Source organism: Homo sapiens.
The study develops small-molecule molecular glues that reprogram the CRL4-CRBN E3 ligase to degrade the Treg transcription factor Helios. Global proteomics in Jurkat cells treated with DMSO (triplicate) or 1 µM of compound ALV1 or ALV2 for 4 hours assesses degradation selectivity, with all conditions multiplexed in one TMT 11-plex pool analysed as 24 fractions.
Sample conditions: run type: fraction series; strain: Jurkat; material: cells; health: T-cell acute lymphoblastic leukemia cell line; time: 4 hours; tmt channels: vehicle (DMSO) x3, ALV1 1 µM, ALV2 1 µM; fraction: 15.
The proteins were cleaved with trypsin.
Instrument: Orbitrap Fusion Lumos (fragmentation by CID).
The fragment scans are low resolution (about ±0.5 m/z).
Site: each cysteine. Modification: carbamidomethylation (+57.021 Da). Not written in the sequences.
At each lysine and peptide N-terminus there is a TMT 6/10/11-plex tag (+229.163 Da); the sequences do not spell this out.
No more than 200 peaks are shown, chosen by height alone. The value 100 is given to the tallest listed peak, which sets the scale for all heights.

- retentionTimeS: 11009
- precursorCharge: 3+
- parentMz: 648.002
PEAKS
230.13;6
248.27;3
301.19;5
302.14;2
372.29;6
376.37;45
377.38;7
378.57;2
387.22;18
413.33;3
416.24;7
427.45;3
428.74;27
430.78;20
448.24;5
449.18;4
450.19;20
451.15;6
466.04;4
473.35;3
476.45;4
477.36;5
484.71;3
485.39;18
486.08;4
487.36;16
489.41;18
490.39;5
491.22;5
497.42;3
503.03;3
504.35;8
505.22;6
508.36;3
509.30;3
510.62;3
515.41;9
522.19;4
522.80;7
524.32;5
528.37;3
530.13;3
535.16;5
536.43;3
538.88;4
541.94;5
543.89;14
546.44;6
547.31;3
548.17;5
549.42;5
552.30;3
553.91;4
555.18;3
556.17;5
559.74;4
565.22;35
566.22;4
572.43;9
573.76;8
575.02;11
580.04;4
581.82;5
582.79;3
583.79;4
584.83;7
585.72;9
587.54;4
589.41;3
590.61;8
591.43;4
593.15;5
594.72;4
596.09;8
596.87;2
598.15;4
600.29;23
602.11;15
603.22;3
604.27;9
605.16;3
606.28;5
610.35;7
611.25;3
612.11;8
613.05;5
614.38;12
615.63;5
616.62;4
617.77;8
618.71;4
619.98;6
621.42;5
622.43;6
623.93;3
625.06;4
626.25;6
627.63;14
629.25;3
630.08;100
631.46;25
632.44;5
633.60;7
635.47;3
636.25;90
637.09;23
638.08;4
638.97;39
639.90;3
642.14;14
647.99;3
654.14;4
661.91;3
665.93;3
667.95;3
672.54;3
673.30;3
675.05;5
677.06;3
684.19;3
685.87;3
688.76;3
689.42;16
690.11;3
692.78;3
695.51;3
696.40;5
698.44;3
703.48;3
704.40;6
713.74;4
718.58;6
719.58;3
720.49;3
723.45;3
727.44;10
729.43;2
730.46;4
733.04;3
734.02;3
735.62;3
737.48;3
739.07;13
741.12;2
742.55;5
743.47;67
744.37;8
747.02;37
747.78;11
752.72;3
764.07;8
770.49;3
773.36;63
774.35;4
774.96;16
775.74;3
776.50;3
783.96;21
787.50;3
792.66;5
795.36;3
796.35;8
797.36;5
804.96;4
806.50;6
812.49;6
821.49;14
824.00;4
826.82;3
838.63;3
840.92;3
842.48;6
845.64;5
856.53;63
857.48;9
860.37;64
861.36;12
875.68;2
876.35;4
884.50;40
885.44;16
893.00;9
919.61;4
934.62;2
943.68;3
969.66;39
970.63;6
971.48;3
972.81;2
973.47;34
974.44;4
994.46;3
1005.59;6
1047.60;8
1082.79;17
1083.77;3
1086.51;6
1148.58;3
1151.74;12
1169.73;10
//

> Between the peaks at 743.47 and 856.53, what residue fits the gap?
Difference 113.06, in line with leucine or isoleucine (L/I) (residue mass 113.08).

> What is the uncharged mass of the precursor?
1940.984 Da; that is (m/z − 1.00728) times 3.

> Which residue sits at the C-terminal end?
The residue is arginine (R).

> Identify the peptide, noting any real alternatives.
ADVVELLLSHADCDR
Confidence: 0.99
Also possible: none close

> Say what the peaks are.
450.19	y3 +CDR
565.22	y4 +D
636.25	y5 +A
773.36	y6 +H
387.22	y6++
860.37	y7 +S
430.78	y7++
973.47	y8 +L
1086.51	y9 +L
543.89	y9++
600.29	y10++ +L
764.07	y13++ +VVE
821.49	y14++ +D
416.24	b2 +AD
515.41	b3 +V
614.38	b4 +V
743.47	b5 +E
856.53	b6 +L
969.66	b7 +L
485.39	b7++
1082.79	b8 +L
1169.73	b9 +S
585.72	b9++
689.42	b11++ +HA
747.02	b12++ +D
884.50	b14++ +CD
1151.74	b9-H2O
487.36	a3 or y8++
642.14	parent-H2O+++
451.15	y3 isotope
566.22	y4 isotope
637.09	y5 isotope
744.37	b5 isotope
774.35	y6 isotope
857.48	b6 isotope
861.36	y7 isotope
970.63	b7 isotope
974.44	y8 isotope
1083.77	b8 isotope

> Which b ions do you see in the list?
b2, b3, b4, b5, b6, b7, b8, b9, b11, b12 and b14.

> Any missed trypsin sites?
The peptide contains none.